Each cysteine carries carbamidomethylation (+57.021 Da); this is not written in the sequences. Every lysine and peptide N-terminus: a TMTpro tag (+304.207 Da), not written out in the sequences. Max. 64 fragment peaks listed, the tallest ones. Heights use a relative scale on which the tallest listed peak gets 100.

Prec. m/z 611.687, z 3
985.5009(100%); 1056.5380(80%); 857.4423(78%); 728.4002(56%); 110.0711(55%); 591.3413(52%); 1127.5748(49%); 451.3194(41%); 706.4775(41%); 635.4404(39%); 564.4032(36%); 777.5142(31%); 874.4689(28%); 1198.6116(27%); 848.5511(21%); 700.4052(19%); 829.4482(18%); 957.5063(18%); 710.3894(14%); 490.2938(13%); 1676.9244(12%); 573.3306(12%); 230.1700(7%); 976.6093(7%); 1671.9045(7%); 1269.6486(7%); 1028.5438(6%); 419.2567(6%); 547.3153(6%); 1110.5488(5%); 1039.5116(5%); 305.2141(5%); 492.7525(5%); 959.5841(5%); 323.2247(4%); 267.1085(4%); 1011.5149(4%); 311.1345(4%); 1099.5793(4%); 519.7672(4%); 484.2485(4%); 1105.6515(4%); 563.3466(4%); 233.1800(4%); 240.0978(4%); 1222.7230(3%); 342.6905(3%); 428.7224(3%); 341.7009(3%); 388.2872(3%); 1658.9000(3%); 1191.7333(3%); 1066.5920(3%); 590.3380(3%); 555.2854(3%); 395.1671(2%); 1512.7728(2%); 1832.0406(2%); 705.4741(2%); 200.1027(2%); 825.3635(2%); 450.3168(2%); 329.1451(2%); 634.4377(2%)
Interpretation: NATHEQAAAALK (prob. 99%)
PTMs: only the fixed ones | Formula: C67[13C]14H135N19[15N]4O24 | Backbone bonds with an ion: 11 of 11 | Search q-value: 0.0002 | Protein match: Disks large homolog 3 (Dlg3, Q62936) | Protein positions: 460-471 | Taxon: Rattus norvegicus | Residues the ladder does not order: none
Fragment matches: b6 = 985.5009, b7 = 1056.5380, b5 = 857.4423, b4 = 728.4002, immonium H = 110.0711, b3 = 591.3413, b8 = 1127.5748, y1 = 451.3194, y4 = 706.4775, y3 = 635.4404, y2 = 564.4032, y5 = 777.5142, b9 = 1198.6116, y6 = 848.5511, a4 = 700.4052, a5 = 829.4482, a6 = 957.5063, b4-H2O = 710.3894, b2 = 490.2938, b3-H2O = 573.3306, y7 = 976.6093, b10 = 1269.6486, a7 = 1028.5438, b1 = 419.2567, b8-NH3 = 1110.5488, b7-NH3 = 1039.5116, cleaved tag = 305.2141, y7-NH3 = 959.5841, int. HE = 267.1085, int. EQA-H2O = 311.1345, a8 = 1099.5793, b7-H2O++ = 519.7672, b6-H2O++ = 484.2485, y8 = 1105.6515, a3 = 563.3466, b8-H2O++ = 555.2854, int. HEQ = 395.1671, int. QA = 200.1027, int. EQA = 329.1451

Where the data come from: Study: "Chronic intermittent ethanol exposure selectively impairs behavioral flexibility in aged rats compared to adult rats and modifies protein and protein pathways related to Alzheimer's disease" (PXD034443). The sample under study is from Rattus norvegicus. Sample conditions: material: hippocampus; time: young adult (8 weeks old at start); tmt mix: ethanol gavage and water gavage rats; fraction: 24. Protease used: trypsin. Instrument of acquisition: Q Exactive HF.